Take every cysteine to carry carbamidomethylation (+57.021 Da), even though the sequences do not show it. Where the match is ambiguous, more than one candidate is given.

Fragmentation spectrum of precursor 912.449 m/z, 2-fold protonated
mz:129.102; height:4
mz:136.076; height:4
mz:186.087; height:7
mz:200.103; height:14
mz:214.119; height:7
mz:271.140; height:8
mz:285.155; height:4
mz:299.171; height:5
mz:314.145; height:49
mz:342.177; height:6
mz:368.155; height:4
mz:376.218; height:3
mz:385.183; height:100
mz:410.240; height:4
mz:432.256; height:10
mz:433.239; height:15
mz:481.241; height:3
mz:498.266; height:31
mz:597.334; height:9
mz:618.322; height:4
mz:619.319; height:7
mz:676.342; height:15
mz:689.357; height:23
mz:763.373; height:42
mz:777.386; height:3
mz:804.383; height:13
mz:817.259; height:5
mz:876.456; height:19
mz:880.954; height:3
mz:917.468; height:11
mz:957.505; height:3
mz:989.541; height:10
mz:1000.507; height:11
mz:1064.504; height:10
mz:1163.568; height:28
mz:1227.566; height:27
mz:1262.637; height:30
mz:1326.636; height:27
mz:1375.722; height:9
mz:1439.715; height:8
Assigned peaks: {"432.256": "y3", "618.322": "y5", "689.357": "y6", "804.383": "y7", "917.468": "y8", "1064.504": "y9", "1227.566": "y10", "1326.636": "y11", "1439.715": "y12", "200.103": "b2", "314.145": "b3", "385.183": "b4", "498.266": "b5", "597.334": "b6", "129.102": "y1-H2O", "1000.507": "y9-CH4SO", "1163.568": "y10-CH4SO", "1262.637": "y11-CH4SO", "1375.722": "y12-CH4SO", "368.155": "b4-NH3", "481.241": "b5-NH3", "186.087": "internal NA", "214.119": "internal VN", "285.155": "internal VNA", "299.171": "internal NAI", "136.076": "immonium Y"}
Call: [Carbamyl]-GVNAIVYM[Oxidation]IDAADREK [highly likely]
Modified residues: carbamylation on the N-terminus and oxidation on M8; Elemental formula: C77H126N22O27S; Monoisotopic mass: 1822.8883 Da; Intensity explained: 76%; Backbone bonds with an ion: 11 of 15; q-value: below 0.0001; Stretches of unproven order: G1-V2, A12-D13, R14-K16

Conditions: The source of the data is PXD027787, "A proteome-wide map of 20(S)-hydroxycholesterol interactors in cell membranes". In terms of species, the sample is from Mus musculus. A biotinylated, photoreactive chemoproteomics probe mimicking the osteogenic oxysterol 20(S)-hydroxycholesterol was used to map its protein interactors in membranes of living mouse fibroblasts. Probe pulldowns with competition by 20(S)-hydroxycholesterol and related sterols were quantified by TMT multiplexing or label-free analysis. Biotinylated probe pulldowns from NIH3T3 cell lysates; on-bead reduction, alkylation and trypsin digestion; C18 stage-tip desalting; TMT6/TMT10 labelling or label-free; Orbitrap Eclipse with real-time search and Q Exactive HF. Sample details: strain: NIH3T3; material: cell lysate; extract: biotinylated 20(S)-hydroxycholesterol probe pulldown. Proteins were cut into peptides with trypsin. Fragmentation was done with HCD.